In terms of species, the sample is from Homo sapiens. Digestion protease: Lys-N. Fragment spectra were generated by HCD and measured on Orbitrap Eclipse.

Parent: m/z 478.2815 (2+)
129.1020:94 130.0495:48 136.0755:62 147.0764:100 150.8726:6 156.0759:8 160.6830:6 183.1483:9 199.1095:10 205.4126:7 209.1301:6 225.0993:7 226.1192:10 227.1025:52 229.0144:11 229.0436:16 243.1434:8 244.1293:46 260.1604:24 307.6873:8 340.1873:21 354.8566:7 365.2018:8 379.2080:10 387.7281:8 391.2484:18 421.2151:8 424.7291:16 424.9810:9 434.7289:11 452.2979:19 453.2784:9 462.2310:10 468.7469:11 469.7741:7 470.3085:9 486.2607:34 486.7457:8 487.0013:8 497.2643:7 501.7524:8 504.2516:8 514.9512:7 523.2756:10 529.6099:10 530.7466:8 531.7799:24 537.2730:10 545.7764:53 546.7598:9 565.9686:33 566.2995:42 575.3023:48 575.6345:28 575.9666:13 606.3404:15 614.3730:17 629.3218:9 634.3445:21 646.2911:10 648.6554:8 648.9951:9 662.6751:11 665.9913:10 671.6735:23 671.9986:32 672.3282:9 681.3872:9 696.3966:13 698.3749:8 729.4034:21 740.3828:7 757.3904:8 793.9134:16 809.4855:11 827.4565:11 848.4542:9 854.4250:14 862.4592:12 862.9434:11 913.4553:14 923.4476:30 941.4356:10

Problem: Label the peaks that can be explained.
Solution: y1 at 147.08; y1-NH3 at 130.05; y4 at 486.26; y2 at 260.16; b6-NH3 2+ at 340.19; b4-H2O at 452.30; b6 at 696.40; y7 at 827.46; b7 at 809.49; b2-NH3 at 226.12; b4 at 470.31; b4-NH3 at 453.28; b2 at 243.14; prec-NH3 2+ at 469.77

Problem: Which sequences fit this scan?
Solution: KNKVPELQ
Match confidence: 98%

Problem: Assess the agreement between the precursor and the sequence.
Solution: Calculation gives m/z 478.2822, hence an error of -1.4 ppm.

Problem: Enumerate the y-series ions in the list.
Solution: y1, y2, y4 and y7.

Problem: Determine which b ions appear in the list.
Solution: b2, b4, b6 and b7.

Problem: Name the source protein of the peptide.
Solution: Cytochrome c oxidase subunit 7A2-like, mitochondrial (COX7A2L, O14548), residues 57 to 64.